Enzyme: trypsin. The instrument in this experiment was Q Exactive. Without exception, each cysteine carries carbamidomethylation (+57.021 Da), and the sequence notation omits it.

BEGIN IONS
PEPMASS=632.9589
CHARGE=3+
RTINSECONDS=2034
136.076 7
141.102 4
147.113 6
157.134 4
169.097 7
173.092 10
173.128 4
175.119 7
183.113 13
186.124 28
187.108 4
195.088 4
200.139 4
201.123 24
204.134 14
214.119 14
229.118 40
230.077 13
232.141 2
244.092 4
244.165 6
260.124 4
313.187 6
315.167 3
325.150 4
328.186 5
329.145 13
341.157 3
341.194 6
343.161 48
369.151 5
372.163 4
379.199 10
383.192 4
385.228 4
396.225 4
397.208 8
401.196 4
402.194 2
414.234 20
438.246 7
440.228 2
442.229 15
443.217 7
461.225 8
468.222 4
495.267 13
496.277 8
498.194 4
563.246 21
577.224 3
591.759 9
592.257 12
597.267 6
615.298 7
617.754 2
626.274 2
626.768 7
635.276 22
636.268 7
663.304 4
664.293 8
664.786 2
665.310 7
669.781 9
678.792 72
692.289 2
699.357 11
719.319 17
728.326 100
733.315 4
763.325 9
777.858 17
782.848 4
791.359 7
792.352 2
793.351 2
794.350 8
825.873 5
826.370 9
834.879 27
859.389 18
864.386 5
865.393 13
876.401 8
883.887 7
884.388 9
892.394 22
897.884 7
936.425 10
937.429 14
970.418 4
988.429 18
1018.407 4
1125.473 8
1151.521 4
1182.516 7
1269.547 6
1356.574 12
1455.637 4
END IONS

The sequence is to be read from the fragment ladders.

Precursor: m/z 632.9589; charge: 3+; neutral mass: 1895.855 Da.

y series read C-terminus first; origin at water plus a proton (19.018):
y1 147.113: +128.095 = K
y2 204.134: +57.021 = G
y3 341.194: +137.060 = H
y4 438.246: +97.052 = P
y5 495.267: +57.021 = G
y7 699.357: +204.090 = tentatively F + G, order unknown
y8 859.389: +160.032 = C(+57.02)
y9 988.429: +129.040 = E
y11 1182.516: +194.087 = tentatively G + H, or P + P, order unknown
y12 1269.547: +87.031 = S
y13 1356.574: +87.027 = S
y14 1455.637: +99.063 = V
Going from the last y ion to the whole peptide (MH+): 441.23 = a gap (residues unknown)

b series | from N-terminus | start H+ (1.007):
b2 229.118: +228.111 = tentatively D + L/I, or E + V, or M + P, order unknown
b3 343.161: +114.043 = N
b4 442.229: +99.068 = V

Result: <228.111>NVVSS<194.087>EC<204.090>GPHGK, incomplete where a mass is shown.

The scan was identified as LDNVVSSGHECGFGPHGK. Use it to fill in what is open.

228.111 = LD (calculated 228.111)
194.087 = GH (calculated 194.080)
204.090 = GF (calculated 204.090)
Calculated mass 1895.858 Da; observed 1895.855 Da.

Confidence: confident
Explained peaks:
y1 147.113
y2-H2O 186.124
y2-NH3 187.108
int GH 195.088
a2 201.123
y2 204.134
int NV 214.119
b2 229.118
int DN 230.077
int NVV 313.187
a3 315.167
b3-H2O 325.150
int DNV 329.145
y3 341.194
b3 343.161
int SSGH 369.151
a4 414.234
y4 438.246
b4 442.229
y5 495.267
y10 2+ 563.246
y11 2+ 591.759
y11 2+ M+1 592.257
y12-H2O 2+ 626.274
y12-NH3 2+ 626.768
y12 2+ 635.276
y13-H2O 2+ 669.781
y13 2+ 678.792
y7 699.357
y14-H2O 2+ 719.319
y14 2+ 728.326
y15 2+ 777.858
y16-H2O 2+ 825.873
y16-NH3 2+ 826.370
y16 2+ 834.879
y8 859.389
y17-NH3 2+ 883.887
y17-NH3 2+ M+1 884.388
y17 2+ 892.394
y9-H2O 970.418
y9 988.429
y11 1182.516
y12 1269.547
y13 1356.574
y14 1455.637